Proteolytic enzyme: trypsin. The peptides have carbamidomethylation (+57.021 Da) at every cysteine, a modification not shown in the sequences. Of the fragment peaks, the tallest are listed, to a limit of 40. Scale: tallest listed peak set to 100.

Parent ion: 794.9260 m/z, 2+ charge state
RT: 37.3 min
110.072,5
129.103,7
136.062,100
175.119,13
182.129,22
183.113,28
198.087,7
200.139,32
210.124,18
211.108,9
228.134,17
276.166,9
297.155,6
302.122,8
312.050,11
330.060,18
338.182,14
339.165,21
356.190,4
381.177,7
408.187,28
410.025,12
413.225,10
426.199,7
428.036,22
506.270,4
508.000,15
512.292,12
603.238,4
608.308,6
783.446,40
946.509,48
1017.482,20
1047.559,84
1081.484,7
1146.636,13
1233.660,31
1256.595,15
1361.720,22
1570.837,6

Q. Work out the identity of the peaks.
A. y(1) (175.119), y(2) (276.166), y(3) (413.225), y(4) (512.292), y(7) (783.446), y(8) (946.509), y(9) (1047.559), y(10) (1146.636), y(11) (1233.660), y(12) (1361.720), b(2) (228.134), b(3) (356.190), b(2)-H2O (210.124), b(2)-NH3 (211.108), b(3)-H2O (338.182), b(3)-NH3 (339.165), b(4)-NH3 (426.199), a(2) (200.139), imm. H (110.072)

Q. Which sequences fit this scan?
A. QVQSVTYGTIVHTR, 99%